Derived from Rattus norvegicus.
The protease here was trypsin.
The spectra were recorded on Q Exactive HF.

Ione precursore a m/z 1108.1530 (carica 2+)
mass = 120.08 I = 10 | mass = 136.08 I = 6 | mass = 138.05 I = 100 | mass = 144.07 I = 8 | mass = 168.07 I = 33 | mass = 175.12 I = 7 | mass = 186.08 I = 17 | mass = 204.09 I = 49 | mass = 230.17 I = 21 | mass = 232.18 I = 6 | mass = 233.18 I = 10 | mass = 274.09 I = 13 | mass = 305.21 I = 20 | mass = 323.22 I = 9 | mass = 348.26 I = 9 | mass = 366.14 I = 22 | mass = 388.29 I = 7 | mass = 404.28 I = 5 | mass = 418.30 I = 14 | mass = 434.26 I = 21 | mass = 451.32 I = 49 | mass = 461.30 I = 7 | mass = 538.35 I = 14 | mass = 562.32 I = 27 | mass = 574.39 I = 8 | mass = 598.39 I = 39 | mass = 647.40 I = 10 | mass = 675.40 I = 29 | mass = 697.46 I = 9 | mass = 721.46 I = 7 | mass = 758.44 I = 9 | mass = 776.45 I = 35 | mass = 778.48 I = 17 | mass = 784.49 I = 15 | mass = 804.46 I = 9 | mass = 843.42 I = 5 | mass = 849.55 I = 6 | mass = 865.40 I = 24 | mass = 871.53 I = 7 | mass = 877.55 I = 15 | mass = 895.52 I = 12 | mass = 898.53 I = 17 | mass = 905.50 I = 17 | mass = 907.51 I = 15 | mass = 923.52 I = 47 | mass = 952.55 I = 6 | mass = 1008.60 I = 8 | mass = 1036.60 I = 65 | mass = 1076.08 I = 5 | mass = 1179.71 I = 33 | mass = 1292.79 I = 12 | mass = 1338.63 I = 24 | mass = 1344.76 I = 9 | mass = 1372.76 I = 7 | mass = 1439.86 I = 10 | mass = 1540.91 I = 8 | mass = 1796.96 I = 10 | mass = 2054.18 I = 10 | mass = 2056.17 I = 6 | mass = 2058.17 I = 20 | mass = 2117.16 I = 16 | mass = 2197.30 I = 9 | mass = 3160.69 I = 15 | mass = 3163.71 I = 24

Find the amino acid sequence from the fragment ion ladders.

The 2+ precursor ion, m/z 1108.1530, has neutral mass 2214.291 Da.

y series from the C-terminal end, starting value H2O + H+ (19.018):
y1 451.32: +432.30 = K(+304.21)
y2 598.39: +147.07 = F
y3 697.46: +99.07 = V
y4 784.49: +87.03 = S
y5 898.53: +114.04 = N
y? 1179.71: +281.18 = a stretch of undetermined residues
y? 1292.79: +113.08 = L/I
y? 1439.86: +147.07 = F
y? 1540.91: +101.05 = T
End of the y ladder to MH+: 674.39 = a stretch of undetermined residues

b series from the N-terminal end, starting value H+ (1.007):
b1 434.26: +433.25 = E with the terminal +304.21
b2 562.32: +128.06 = Q
b3 675.40: +113.08 = L/I
b4 776.45: +101.05 = T
b5 923.52: +147.07 = F
b6 1036.60: +113.08 = L/I

These steps get as far as [+304.2071]-EQLTFL(281.18 Da)NSVFK[+304.2071], leaving the gaps open. Any L could be I.

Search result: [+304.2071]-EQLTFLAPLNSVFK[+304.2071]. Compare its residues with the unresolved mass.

281.18: APL, 281.174 by calculation
Total: 2214.291 Da calculated, 2214.291 Da from the precursor.

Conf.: very high
Labelled peaks: y1 = 451.32 | y2 = 598.39 | y3 = 697.46 | y4 = 784.49 | y5 = 898.53 | y8 = 1179.71 | y9 = 1292.79 | y10 = 1439.86 | y11 = 1540.91 | b1 = 434.26 | b2 = 562.32 | b3 = 675.40 | b4 = 776.45 | b5 = 923.52 | b6 = 1036.60 | b4-H2O = 758.44 | b5-H2O = 905.50 | a3 = 647.40 | a5 = 895.52 | a6 = 1008.60 | imm(F) = 120.08 | tag ion = 305.21